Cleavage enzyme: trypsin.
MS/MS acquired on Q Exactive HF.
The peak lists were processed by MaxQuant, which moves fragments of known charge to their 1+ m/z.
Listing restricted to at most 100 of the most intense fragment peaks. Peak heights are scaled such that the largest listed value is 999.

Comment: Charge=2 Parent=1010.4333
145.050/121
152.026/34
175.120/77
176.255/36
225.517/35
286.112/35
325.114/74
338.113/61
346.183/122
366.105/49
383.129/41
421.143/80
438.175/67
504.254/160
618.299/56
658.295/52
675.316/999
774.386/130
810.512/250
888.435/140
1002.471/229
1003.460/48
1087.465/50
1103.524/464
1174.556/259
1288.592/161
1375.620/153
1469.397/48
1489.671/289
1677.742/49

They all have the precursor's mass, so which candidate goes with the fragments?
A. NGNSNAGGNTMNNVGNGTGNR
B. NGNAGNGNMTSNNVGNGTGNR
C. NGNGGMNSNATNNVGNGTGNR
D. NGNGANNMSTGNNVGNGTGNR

Chosen: C (NGNGGMNSNATNNVGNGTGNR). b and y ions matched in the spectrum: 9 for A, 9 for B, 15 for C and 10 for D.

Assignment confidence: 0.99
Ions assigned:
175.120 → y1
346.183 → y3
504.254 → y5
618.299 → y6
675.316 → y7
774.386 → y8
888.435 → y9
1002.471 → y10
1103.524 → y11
1174.556 → y12
1288.592 → y13
1375.620 → y14
1489.671 → y15
1677.742 → y17
286.112 → b3
658.295 → y7-NH3
383.129 → b5-NH3